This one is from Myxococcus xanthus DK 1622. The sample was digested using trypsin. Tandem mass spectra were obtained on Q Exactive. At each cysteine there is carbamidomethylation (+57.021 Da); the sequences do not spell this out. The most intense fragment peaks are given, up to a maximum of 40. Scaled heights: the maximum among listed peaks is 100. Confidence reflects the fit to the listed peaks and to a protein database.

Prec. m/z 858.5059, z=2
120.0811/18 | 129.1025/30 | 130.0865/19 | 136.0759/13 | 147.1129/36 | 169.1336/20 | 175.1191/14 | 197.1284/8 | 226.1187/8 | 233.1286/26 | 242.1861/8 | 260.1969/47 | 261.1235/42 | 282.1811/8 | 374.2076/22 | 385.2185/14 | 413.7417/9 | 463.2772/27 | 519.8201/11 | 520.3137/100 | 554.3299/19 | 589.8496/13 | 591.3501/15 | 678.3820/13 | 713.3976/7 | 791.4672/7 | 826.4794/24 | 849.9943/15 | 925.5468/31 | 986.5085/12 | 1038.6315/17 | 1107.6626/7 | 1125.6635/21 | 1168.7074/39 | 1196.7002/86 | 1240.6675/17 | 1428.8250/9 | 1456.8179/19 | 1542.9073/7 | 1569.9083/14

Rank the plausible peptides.
RVEGLTGLVLSAPYLK (confident, 99%)

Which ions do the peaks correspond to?
520.31: y4+
1196.70: b12+
260.20: y2+
261.12: internal PY
1168.71: a12+
147.11: y1+
925.55: b9+
129.10: y1-H2O+
463.28: b9++
233.13: internal PY-CO
826.48: b8+
374.21: internal PYL
1125.66: b11+
1456.82: b14+
554.33: b11-H2O++
130.09: y1-NH3+
1038.63: b10+
591.35: y5+
849.99: p-NH3++
1569.91: b15+
385.22: b3+
136.08: imm(Y)
589.85: b12-H2O++
678.38: y6+
519.82: b10++
1428.83: a14+
413.74: b8++
242.19: y2-H2O+
713.40: b7+
791.47: y7+
1107.66: b11-H2O+